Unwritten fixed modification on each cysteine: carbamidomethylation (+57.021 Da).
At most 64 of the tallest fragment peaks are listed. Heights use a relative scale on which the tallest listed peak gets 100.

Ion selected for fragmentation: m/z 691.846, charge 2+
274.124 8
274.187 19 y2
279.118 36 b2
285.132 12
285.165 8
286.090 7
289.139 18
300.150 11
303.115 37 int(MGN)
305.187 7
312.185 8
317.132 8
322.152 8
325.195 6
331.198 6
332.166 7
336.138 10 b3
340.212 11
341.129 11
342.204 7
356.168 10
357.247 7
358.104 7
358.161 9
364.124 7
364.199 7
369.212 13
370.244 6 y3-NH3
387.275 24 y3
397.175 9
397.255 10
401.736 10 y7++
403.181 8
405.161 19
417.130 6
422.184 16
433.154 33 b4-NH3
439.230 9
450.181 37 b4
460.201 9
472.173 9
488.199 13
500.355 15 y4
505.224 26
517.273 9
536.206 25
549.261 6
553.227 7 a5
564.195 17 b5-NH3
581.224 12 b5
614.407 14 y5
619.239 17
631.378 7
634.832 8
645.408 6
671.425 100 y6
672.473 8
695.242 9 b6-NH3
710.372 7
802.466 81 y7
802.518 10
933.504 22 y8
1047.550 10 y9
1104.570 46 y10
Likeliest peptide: FMGNMMGNLLVR (99%)
Modifications: none
Molecular formula: C59H99N17O15S3
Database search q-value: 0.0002
Precursor neutral mass: 1381.677 Da
Order not shown by the fragments: F1-M2, V11-R12

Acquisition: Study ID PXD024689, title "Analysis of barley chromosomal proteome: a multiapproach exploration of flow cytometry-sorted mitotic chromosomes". The sample was sourced from Hordeum vulgare. The sample: strain: Morex. The protein sample was treated with trypsin for digestion. Recorded on maXis.